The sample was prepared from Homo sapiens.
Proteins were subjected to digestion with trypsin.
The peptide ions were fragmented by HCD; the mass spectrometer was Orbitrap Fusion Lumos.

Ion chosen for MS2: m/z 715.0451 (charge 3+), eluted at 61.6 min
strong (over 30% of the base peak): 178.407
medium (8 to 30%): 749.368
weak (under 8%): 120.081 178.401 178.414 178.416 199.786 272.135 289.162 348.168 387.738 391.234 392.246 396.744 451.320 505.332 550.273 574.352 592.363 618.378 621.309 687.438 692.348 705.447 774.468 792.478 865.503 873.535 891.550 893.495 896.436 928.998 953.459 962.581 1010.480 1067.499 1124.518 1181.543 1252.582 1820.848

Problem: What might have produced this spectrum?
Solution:
#1 (+304.21)-SISISVAGGGGGFGAAGGFGGR (0.99)

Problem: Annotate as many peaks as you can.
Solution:
imm(F): 120.081
y3-17: 272.135
y3: 289.162
b1: 392.246
b2: 505.332
y6: 550.273
b3-18: 574.352
b3: 592.363
y7: 621.309
b4-18: 687.438
y8: 692.348
b4: 705.447
y9: 749.368
b5-18: 774.468
b5: 792.478
b6-18: 873.535
b6: 891.550
y10: 896.436
y11: 953.459
b7: 962.581
y12: 1010.480
y13: 1067.499
y14: 1124.518
y15: 1181.543
y16: 1252.582

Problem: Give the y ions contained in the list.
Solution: y3, y6, y7, y8, y9, y10, y11, y12, y13, y14, y15 and y16.

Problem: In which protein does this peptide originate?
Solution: Keratin, type II cytoskeletal 2 epidermal (KRT2, P35908), residues 71 to 92.

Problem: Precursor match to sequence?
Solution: The calculated value is m/z 715.0454, and the resulting error is -0.4 ppm.

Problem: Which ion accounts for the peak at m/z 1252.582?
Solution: The peak at m/z 1252.582 is y16: the last 16 residues (AGGGGGFGAAGGFGGR), charge 1+.